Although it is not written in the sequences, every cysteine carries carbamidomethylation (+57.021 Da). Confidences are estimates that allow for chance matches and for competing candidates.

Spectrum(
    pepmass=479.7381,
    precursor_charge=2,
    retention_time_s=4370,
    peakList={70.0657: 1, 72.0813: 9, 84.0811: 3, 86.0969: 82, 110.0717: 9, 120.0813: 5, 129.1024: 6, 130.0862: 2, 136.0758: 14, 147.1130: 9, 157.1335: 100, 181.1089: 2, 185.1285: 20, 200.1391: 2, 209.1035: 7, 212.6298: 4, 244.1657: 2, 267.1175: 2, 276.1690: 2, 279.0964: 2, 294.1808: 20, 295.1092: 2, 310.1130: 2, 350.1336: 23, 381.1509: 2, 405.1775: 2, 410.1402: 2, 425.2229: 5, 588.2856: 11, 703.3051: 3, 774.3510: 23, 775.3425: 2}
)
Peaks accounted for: K-NH3 immonium 84.0811 | L/I immonium 86.0969 | F immonium 120.0813 | y1-H2O 129.1024 | y1-NH3 130.0862 | Y immonium 136.0758 | y1 147.1130 | a2 157.1335 | b2 185.1285 | int(YM-CO) 267.1175 | y2-H2O 276.1690 | int(DY) 279.0964 | y2 294.1808 | int(YM) 295.1092 | int(ADY) 350.1336 | int(DYM) 410.1402 | y3 425.2229 | y4 588.2856 | y6 774.3510
Rank 1: AIADYMFK (secure, 99%)
Theoretical neutral mass: 957.4630 Da; Matched intensity: 87%; Backbone bonds with an ion: 5 of 7; Neutral mass: 957.462 Da; Stretches of unproven order: A1-I2, A3-D4

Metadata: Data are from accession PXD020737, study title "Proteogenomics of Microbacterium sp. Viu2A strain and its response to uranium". The sample was taken from Microbacterium sp. Sample conditions: strain: Viu2A. The peptides result from digestion with trypsin. MS instrument: Q Exactive HF.